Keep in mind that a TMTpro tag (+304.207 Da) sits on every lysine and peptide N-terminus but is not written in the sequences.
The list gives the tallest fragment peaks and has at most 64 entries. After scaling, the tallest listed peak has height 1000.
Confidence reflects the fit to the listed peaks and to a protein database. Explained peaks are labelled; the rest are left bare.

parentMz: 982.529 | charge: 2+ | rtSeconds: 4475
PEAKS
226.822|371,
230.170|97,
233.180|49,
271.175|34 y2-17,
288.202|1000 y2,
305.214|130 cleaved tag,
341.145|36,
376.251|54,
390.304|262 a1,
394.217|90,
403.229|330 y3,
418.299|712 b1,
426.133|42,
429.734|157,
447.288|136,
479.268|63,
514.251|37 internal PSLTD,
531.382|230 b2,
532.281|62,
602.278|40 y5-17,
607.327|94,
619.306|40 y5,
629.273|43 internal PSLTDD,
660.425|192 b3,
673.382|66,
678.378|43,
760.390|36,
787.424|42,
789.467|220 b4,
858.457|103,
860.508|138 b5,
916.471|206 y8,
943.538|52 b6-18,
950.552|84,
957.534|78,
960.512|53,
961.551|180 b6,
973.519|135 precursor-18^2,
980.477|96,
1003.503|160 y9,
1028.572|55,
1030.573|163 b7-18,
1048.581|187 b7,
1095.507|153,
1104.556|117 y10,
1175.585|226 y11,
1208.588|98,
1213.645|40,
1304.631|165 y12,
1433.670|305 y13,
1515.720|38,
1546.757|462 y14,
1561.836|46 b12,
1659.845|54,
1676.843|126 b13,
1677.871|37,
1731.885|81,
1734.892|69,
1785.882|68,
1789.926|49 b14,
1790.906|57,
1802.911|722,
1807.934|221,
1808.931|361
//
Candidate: IIEEATSPSLTDDLR
Assignment confidence: high
Theoretical neutral mass: 1963.0434 Da | Matched intensity: 61% | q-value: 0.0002 | Organism: Bdellovibrio bacteriovorus

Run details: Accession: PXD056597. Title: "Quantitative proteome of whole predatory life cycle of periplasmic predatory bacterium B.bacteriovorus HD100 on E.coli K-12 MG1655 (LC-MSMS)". The sample derives from Bdellovibrio bacteriovorus HD100. Sample details: strain: HD100 and K-12 MG1655; material: cell pellet; genotype: wild type; medium: Ca/HEPES buffer. The digest was prepared with trypsin. The instrument used was Orbitrap Fusion Lumos.